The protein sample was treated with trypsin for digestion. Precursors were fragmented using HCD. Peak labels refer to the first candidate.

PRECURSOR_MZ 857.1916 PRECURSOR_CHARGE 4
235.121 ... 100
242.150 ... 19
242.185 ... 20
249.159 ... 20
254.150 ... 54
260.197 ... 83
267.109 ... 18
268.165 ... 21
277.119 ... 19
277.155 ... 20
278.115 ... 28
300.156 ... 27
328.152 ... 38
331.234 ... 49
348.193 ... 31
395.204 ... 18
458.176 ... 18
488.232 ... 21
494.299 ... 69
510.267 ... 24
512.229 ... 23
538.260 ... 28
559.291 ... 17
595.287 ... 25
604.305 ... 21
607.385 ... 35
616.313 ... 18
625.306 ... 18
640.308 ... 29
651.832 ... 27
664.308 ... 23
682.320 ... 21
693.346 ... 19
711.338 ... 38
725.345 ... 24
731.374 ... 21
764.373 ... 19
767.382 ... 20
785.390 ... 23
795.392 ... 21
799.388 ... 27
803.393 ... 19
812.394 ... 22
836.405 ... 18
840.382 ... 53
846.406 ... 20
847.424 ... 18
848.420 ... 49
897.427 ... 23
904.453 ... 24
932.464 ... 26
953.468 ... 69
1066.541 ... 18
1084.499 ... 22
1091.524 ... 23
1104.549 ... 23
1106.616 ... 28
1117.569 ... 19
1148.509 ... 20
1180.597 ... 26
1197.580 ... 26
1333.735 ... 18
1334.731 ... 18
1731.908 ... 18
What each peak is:
y2 +LK: 260.197
y3 +A: 331.234
y4 +Y: 494.299
y5 +I: 607.385
y10: 1106.616
y12 +NL: 1333.735
b5: 538.260
b6 +G: 595.287
b7 +S: 682.320
b8 +L: 795.392
b9 +H: 932.464
b10 +K(cam): 1117.569
b10^2+: 559.291
b11^2+ +N: 616.313
b12^2+ +A: 651.832
b13^2+ +M(ox): 725.345
b15^2+ +FV: 848.420
y2-H2O: 242.185
b3-H2O: 254.150
b7-H2O: 664.308
a5: 510.267
int(IYA): 348.193
int(HGSL): 395.204
int(PHYN): 512.229
int(PHYNL): 625.306
y12 M+1: 1334.731
Assignment: LSAEHGSLHK(cam)NAM(ox)FVPHYNLNANSIIYALK
Reliability: moderate
Other contenders: LSAEHGSLH(cam)KNAM(ox)FVPHYNLNANSIIYALK - very weak
Too few site-determining ions to place the modification firmly.
Observed mass: 3424.737 Da